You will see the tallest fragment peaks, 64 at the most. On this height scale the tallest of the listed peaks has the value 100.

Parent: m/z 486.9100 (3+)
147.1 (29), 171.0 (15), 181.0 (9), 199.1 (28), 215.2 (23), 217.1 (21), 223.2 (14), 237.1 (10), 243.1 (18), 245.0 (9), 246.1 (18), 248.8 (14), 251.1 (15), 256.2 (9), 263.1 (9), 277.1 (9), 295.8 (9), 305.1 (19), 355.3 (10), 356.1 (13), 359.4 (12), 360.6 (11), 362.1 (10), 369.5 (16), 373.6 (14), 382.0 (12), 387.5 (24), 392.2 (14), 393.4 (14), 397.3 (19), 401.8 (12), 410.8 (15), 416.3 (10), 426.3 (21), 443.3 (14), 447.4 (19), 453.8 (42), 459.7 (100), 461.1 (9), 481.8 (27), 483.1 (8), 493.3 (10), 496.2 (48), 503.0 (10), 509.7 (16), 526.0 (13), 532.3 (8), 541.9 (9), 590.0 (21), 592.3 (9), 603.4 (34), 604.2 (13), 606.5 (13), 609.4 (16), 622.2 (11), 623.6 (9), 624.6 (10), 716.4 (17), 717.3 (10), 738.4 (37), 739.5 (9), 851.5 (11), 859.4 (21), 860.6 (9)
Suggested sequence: ESDM[Oxidation]EIEIHIVK 99%
Mods: oxidation on M4
Molecular formula: C62H103N15O23S
Calculated mass: 1457.7072 Da
Precursor error: +0.7 ppm
Matched intensity: 21%
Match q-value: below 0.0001
Species: Filifactor alocis
Measured neutral mass: 1457.708 Da
Peak identities: {"y_1": 147.1, "y_2": 246.1, "y_3": 359.4, "y_4": 496.2, "y_5": 609.4, "y_6": 738.4, "y_7": 851.5, "y_7 2+": 426.3, "b_2": 217.1, "b_4-H2O": 461.1, "y_6 13C": 739.5}

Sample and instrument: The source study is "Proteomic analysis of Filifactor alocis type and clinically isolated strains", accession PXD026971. Sample source (organism): Filifactor alocis. Conditions of this sample: material: cells; medium: fastidious anaerobe agar; time: 3 days; extract: tryptic digest (PreOmics iST). Digestion enzyme: trypsin. Recorded with HCD fragmentation (instrument: Orbitrap Fusion). Fragment masses are of low resolution, good to about 0.5 m/z.